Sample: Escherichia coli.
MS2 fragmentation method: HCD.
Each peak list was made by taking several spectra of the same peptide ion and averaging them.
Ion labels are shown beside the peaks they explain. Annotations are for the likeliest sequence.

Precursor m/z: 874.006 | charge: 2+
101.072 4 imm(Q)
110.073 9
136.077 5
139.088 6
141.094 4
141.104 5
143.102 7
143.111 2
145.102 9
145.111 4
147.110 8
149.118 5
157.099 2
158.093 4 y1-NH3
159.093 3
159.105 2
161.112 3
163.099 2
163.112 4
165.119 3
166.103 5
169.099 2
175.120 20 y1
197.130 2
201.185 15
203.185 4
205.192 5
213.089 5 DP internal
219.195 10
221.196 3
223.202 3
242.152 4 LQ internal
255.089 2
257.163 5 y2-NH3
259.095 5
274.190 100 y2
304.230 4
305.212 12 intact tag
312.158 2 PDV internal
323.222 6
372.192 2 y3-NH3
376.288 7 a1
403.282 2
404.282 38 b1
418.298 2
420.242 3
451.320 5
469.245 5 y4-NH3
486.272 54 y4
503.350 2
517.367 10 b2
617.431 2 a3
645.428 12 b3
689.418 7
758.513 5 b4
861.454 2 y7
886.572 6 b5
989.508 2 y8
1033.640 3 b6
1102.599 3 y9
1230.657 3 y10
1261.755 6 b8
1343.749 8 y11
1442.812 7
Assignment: [iTRAQ8plex]-VLQLQFIDPDVR
ID confidence: confident
PTMs: an iTRAQ 8-plex tag on the N-terminus
Backbone bonds with an ion: 9 of 11